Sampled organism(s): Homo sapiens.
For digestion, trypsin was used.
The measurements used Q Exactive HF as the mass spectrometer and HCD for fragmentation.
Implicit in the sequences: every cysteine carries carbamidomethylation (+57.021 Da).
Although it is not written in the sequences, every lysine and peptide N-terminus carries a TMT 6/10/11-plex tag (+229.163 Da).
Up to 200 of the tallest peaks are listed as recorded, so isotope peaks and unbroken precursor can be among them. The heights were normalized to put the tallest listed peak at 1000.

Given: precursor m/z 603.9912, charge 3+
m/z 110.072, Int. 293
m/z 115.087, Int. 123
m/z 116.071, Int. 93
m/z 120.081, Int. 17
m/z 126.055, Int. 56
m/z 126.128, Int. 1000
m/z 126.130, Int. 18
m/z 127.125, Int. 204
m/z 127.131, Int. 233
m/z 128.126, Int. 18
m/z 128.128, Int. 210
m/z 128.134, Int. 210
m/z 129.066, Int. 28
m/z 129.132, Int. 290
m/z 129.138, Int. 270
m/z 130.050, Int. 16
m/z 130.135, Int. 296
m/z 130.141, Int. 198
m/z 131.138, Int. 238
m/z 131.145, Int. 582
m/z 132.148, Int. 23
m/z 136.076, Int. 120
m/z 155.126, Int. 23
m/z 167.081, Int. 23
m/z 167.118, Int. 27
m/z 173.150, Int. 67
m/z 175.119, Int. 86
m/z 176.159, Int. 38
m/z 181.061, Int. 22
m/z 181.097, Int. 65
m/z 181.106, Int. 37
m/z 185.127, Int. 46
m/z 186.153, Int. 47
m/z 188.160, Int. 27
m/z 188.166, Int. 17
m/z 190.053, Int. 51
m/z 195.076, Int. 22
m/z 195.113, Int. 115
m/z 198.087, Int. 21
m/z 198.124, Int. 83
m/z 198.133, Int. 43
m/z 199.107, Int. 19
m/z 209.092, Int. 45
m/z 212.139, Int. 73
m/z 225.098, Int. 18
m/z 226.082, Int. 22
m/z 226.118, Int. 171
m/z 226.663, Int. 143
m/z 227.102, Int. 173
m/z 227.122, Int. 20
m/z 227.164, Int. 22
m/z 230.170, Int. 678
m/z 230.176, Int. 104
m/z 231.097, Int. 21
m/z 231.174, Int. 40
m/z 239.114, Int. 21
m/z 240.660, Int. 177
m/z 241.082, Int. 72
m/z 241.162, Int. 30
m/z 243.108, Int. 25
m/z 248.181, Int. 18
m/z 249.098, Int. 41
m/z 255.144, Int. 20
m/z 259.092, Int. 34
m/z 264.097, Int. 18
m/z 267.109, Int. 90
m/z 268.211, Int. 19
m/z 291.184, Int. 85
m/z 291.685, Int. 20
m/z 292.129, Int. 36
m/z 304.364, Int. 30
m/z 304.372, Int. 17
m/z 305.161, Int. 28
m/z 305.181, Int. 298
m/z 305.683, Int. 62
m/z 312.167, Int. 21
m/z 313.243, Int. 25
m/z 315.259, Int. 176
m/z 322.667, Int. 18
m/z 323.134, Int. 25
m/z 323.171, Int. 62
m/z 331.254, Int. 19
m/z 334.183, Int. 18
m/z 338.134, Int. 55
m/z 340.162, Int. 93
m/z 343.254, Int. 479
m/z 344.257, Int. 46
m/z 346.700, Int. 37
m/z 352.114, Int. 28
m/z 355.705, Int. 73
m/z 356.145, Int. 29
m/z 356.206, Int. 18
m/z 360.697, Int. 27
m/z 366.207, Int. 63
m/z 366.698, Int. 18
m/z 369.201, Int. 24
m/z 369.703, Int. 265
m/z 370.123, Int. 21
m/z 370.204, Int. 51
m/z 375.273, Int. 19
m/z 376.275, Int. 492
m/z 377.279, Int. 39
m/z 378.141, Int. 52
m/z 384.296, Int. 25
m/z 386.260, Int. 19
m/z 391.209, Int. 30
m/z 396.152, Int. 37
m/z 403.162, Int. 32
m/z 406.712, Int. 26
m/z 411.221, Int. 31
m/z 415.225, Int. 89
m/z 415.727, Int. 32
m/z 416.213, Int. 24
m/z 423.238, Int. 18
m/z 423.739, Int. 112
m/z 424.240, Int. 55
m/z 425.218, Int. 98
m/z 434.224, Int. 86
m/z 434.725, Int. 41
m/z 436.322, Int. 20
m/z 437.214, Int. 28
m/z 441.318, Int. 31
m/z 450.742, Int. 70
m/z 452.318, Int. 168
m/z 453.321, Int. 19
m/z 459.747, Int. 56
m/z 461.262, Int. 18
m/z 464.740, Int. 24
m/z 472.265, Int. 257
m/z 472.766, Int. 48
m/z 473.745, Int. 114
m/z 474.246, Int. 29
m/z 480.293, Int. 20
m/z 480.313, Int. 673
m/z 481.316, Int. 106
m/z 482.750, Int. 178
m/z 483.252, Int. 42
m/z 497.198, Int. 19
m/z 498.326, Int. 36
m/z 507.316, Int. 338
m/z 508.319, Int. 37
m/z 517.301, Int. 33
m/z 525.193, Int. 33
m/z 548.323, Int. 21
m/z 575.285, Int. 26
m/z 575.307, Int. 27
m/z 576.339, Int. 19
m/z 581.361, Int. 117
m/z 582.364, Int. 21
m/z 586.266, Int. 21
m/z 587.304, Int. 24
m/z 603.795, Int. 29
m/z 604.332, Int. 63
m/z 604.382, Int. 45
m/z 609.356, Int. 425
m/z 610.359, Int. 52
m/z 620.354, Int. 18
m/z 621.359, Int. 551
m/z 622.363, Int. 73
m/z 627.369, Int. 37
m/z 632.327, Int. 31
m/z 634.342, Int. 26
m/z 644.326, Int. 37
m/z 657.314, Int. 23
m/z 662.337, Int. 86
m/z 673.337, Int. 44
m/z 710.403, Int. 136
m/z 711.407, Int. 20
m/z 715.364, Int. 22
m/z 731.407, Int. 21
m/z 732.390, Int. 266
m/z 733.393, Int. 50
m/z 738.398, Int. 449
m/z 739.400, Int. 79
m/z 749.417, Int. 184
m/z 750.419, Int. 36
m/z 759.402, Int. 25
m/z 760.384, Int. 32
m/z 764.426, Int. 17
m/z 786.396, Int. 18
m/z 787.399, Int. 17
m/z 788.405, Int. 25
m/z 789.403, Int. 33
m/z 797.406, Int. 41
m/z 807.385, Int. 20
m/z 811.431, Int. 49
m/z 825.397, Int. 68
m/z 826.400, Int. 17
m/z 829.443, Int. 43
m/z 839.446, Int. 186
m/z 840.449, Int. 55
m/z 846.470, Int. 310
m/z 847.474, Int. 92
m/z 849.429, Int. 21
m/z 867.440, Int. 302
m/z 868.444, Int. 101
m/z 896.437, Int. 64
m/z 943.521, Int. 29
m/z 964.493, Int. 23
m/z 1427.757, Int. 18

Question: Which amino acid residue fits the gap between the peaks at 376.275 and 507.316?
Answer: The observed gap, 131.041, agrees with the residue mass of methionine (M), 131.040.

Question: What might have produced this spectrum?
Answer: LHEEEPPQNMK - 99%

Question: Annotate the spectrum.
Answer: 110.072 = imm H, 126.128 = reporter ion, 126.130 = reporter ion, 127.125 = reporter ion, 127.131 = reporter ion, 128.126 = reporter ion, 128.128 = reporter ion, 128.134 = reporter ion, 129.132 = reporter ion, 129.138 = reporter ion, 130.135 = reporter ion, 130.141 = reporter ion, 131.138 = reporter ion, 131.145 = reporter ion, 132.148 = reporter ion M+1, 167.118 = int PP-CO, 195.113 = int PP, 198.124 = int PQ-CO, 199.107 = int EP-CO, 209.092 = int EP-H2O, 226.118 = int PQ, 227.102 = int EP, 227.122 = int PQ M+1, 230.170 = intact tag, 231.097 = int EE-CO, 231.174 = intact tag M+1, 239.114 = int HE-CO, 240.660 = b2^2+, 241.082 = int EE-H2O, 241.162 = b2^2+ M+1, 243.108 = int QN, 249.098 = int HE-H2O, 259.092 = int EE, 267.109 = int HE, 305.181 = b3^2+, 305.683 = b3^2+ M+1, 315.259 = a1, 323.171 = int PPQ, 338.134 = int EEP-H2O, 340.162 = int PQN, 343.254 = b1, 344.257 = b1 M+1, 356.145 = int EEP, 360.697 = b4-H2O^2+, 366.698 = y4-NH3^2+, 369.703 = b4^2+, 370.204 = b4^2+ M+1, 376.275 = y1, 377.279 = y1 M+1, 378.141 = int HEE-H2O, 396.152 = int HEE, 415.225 = y5-NH3^2+, 415.727 = y5-NH3^2+ M+1, 423.739 = y5^2+, 424.240 = y5^2+ M+1, 425.218 = b5-H2O^2+, 434.224 = b5^2+, 434.725 = b5^2+ M+1, 437.214 = int PPQN, 452.318 = a2, 453.321 = a2 M+1, 472.265 = y6^2+, 472.766 = y6^2+ M+1, 473.745 = b6-H2O^2+, 474.246 = b6-H2O^2+ M+1, 480.313 = b2, 481.316 = b2 M+1, 482.750 = b6^2+, 483.252 = b6^2+ M+1, 507.316 = y2, 508.319 = y2 M+1, 525.193 = int HEEE, 581.361 = a3, 582.364 = a3 M+1, 609.356 = b3, 610.359 = b3 M+1, 621.359 = y3, 622.363 = y3 M+1, 657.314 = y9-NH3^2+, 710.403 = a4, 711.407 = a4 M+1, 731.407 = y4-H2O, 732.390 = y4-NH3, 733.393 = y4-NH3 M+1, 738.398 = b4, 739.400 = b4 M+1, 749.417 = y4, 750.419 = y4 M+1, 829.443 = y5-NH3, 839.446 = a5, 840.449 = a5 M+1, 846.470 = y5, 847.474 = y5 M+1, 849.429 = b5-H2O, 867.440 = b5, 868.444 = b5 M+1, 943.521 = y6, 964.493 = b6

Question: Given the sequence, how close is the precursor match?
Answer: Calc. m/z 603.9905, error +1.2 ppm.

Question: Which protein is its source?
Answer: Eukaryotic translation initiation factor 2A (EIF2A, Q9BY44), residues 461 to 471.

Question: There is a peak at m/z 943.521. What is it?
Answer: At m/z 943.521: y6, corresponding to the last 6 residues (PPQNMK), charge 1+.